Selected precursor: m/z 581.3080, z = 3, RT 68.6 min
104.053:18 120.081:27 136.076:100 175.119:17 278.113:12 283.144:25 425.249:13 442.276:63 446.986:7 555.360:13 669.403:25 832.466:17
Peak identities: 175.12 is y1 +R, 442.28 is y4 +PGL, 555.36 is y5 +L, 669.40 is y6 +N, 832.47 is y7 +Y, 425.25 is y4-NH3, 283.14 is a2, 278.11 is YN internal, 104.05 is immonium M, 120.08 is immonium F, 136.08 is immonium Y
Proposed peptide: FYAINGMIYNLPGLR
ID confidence: 0.90
Lower-ranked matches: none
Elemental formula: C82H124N20O20S
Matched intensity: 98%
Bonds covered: 5 of 14
Protein's organism: Mus musculus
Precursor neutral mass: 1740.902 Da
Residues the ladder does not order: F1-I8, P12-L14

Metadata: Organism: Mus musculus. Recorded for this sample: strain: CD1; material: plasma; extract: heparin-bound fraction; health: normal pancreas. Peptides were produced with trypsin as the protease. Measured on Q Exactive.